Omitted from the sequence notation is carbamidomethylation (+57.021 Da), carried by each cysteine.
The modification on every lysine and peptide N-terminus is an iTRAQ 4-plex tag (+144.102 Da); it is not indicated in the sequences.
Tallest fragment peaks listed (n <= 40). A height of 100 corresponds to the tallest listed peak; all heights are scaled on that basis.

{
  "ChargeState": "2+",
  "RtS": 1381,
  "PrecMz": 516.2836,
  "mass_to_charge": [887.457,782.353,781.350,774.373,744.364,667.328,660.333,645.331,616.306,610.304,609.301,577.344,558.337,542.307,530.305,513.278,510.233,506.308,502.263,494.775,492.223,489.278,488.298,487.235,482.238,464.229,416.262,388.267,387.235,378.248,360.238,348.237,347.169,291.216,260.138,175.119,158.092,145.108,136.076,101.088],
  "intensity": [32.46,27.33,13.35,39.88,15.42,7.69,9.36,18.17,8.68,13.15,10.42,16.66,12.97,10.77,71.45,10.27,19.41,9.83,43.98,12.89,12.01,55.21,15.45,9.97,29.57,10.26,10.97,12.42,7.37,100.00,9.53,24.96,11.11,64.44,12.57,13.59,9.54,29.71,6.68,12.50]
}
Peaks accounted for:
- 175.119: y1
- 416.262: y3
- 530.305: y4
- 645.331: y5
- 774.373: y6
- 387.235: b2
- 502.263: b3
- 616.306: b4
- 744.364: b5
- 158.092: y1-NH3
- 513.278: y4-NH3
- 145.108: cleaved tag
Assignment: IEDNQIR 0.99
Modifications: only the fixed ones
Chemical formula: C40[13C]3H74N13[15N]O15
Mass error: -0.3 ppm
Matched intensity: 32%
Bond coverage: 6 of 6
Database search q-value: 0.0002
Species: Homo sapiens
Precursor neutral mass: 1030.553 Da

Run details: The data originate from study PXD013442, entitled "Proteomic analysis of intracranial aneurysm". Sample: Homo sapiens. Conditions of this sample: material: brain vessel tissue; groups in itraq mix: control and three intracranial aneurysm subgroups (pooled). The digest was prepared with trypsin. Note that the data were acquired on LTQ Orbitrap with HCD fragmentation.